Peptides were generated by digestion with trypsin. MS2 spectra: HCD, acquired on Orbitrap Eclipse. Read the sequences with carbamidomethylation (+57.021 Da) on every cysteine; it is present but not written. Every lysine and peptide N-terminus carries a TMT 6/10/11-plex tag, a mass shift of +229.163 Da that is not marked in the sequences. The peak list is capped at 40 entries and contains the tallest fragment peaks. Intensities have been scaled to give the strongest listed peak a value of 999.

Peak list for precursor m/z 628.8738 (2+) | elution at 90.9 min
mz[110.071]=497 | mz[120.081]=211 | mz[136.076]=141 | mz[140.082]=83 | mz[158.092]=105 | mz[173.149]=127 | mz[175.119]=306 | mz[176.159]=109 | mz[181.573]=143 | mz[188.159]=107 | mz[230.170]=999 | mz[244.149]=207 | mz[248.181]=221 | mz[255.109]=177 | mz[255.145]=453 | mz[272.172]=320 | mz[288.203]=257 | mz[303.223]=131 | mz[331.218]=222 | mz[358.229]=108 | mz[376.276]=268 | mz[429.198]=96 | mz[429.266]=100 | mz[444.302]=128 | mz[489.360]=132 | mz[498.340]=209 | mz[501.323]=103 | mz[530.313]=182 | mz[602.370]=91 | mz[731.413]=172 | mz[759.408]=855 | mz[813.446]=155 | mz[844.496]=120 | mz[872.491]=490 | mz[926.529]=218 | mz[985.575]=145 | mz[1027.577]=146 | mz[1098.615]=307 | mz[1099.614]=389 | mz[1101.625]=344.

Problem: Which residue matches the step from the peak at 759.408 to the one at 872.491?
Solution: gap=113.083; residue=leucine or isoleucine (L/I); residue mass=113.084

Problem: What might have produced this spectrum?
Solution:
  TLGEELLPR | 0.99

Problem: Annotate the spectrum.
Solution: y1-17 158.09 | y1 175.12 | intact tag 230.17 | y2-17 255.15 | y2 272.17 | a1 303.22 | b1 331.22 | int. LGEE 429.20 | b2 444.30 | y4 498.34 | b3 501.32 | a5 731.41 | b5 759.41 | y7 813.45 | a6 844.50 | b6 872.49 | y8 926.53 | b7 985.58

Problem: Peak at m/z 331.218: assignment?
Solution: m/z 331.218 is identified as b1, representing the first residue (T), charge 1+.

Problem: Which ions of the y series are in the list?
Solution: y1, y2, y4, y7 and y8.